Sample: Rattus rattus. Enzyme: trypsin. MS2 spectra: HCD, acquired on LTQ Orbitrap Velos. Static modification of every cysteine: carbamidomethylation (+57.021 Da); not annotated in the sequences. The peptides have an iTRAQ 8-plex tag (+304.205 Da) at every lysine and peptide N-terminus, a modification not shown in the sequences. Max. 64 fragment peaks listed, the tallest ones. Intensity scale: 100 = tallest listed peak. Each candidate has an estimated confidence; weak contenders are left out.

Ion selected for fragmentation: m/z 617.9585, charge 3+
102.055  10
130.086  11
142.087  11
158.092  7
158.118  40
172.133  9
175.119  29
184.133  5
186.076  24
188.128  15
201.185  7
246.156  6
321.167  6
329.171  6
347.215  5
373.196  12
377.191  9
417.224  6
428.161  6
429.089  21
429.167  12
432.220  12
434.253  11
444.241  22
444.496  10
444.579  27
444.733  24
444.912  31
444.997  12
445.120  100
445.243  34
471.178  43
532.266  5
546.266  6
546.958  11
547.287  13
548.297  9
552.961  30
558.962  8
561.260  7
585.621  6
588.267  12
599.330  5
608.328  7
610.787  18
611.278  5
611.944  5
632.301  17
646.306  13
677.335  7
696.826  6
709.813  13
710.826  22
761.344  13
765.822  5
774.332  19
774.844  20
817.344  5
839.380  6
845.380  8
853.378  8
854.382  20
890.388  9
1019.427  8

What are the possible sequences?
ENEREEEAEQER (prob. 0.99)

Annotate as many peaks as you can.
102.055 is immonium E; 158.092 is y1-NH3; 175.119 is y1; 417.224 is b4²⁺; 432.220 is y3; 434.253 is b1; 546.266 is b6²⁺; 548.297 is b2; 561.260 is y4; 588.267 is y9²⁺; 610.787 is b7²⁺; 611.278 is b7²⁺ 13C; 632.301 is y5; 646.306 is b8²⁺; 677.335 is b3; 709.813 is y11²⁺; 710.826 is b9²⁺; 761.344 is y6; 839.380 is b11²⁺; 890.388 is y7; 1019.427 is y8

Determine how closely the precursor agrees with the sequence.
The theoretical m/z is 617.9589, which gives an error of -0.7 ppm.

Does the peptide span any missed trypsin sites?
1, located after R4.